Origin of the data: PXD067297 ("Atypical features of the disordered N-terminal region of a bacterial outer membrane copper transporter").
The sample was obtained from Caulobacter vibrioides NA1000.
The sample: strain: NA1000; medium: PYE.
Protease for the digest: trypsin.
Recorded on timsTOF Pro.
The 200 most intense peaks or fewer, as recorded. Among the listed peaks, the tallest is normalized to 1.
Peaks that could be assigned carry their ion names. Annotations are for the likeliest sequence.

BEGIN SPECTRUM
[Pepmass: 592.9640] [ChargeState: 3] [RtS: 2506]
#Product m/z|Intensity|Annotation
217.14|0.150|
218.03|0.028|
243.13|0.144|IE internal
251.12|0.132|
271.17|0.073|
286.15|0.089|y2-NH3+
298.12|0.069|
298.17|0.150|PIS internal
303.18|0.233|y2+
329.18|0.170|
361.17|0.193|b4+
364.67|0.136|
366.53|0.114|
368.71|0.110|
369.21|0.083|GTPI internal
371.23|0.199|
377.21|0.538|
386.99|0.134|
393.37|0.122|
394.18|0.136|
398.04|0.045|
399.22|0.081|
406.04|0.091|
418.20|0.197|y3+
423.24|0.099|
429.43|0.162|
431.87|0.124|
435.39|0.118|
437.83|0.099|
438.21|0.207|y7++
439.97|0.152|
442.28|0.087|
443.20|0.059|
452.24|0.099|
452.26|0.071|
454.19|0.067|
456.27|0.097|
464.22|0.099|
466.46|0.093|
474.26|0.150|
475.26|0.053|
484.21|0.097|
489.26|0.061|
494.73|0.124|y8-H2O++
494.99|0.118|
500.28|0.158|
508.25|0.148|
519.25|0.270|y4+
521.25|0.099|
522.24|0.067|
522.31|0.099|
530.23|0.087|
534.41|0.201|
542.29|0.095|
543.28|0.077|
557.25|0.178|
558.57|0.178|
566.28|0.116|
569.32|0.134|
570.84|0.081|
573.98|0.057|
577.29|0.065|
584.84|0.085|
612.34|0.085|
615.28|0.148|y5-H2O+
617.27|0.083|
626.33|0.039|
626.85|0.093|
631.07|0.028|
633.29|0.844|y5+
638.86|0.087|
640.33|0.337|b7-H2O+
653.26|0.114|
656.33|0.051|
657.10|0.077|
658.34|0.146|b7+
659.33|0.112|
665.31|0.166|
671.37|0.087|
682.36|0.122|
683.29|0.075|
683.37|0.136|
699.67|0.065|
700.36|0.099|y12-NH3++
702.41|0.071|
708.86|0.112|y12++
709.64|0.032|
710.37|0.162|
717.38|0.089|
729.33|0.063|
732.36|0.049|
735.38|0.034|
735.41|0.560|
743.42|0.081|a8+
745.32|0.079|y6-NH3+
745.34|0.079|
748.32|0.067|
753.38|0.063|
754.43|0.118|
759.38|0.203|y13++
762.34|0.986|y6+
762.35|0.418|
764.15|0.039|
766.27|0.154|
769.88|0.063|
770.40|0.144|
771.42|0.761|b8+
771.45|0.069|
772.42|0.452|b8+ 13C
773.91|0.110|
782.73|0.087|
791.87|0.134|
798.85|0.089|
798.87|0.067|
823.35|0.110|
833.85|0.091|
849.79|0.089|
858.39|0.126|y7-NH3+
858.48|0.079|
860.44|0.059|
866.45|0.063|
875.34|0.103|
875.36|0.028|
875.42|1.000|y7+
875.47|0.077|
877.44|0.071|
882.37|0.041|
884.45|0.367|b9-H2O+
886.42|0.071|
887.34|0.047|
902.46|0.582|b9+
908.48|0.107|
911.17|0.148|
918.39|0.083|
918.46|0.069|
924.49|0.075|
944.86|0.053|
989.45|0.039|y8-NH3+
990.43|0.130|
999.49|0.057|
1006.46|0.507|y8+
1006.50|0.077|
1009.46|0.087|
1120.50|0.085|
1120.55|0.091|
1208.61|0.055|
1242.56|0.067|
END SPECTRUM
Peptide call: TTGTPISLMIENTDQR
Estimated confidence: 99%
Chemical formula: C73H125N21O28S
Calculated mass: 1775.8724 Da
Organism: Caulobacter vibrioides
Precursor neutral mass: 1775.870 Da
Stretches of unproven order: T1-G3, P5-S7, Q15-R16